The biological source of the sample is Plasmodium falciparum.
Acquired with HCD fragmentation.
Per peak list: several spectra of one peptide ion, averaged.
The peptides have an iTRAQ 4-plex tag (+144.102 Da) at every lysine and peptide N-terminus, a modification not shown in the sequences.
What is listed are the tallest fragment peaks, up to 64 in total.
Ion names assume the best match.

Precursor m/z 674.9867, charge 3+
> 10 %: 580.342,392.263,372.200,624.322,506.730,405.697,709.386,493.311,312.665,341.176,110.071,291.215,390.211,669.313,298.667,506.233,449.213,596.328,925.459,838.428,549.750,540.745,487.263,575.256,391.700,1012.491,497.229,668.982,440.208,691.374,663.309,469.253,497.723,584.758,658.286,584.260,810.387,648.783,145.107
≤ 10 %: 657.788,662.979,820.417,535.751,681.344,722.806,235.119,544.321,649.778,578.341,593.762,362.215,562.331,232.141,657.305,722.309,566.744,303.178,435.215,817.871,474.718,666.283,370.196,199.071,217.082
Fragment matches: imm. H 110.071, cleaved tag 145.107, int ES-H2O 199.071, int ES 217.082, b1+ 232.141, int PH 235.119, y1+ 291.215, b2+ 303.178, b5++ 312.665, b6++ 341.176, a3+ 362.215, b3-H2O+ 372.200, b3+ 390.211, y2+ 392.263, b7++ 405.697, b8-H2O++ 440.208, b8++ 449.213, b4-H2O+ 469.253, b4+ 487.263, y3+ 493.311, b9-H2O++ 497.229, b9-NH3++ 497.723, b9++ 506.233, b10-H2O++ 540.745, b10++ 549.750, y4-H2O+ 562.331, y4+ 580.342, b11-H2O++ 584.260, b11-NH3++ 584.758, a5+ 596.328, b5+ 624.322, b12-H2O++ 648.783, b12++ 657.788, b12++ 13C 658.286, p-H2O+++ 668.982, p-NH3+++ 669.313, b6+ 681.344, y5-H2O+ 691.374, y5+ 709.386, b13++ 722.309, b13++ 13C 722.806, b7+ 810.387, y6-H2O+ 820.417, y6+ 838.428, y7+ 925.459, y8+ 1012.491
Candidate: SASPHGESNSSEESTTK
Confidence in the match: 99%
Other possibilities: none
Modifications: only the fixed ones
Theoretical neutral mass: 2021.9381 Da
Explained intensity: 83%
Backbone bonds with an ion: 16 of 16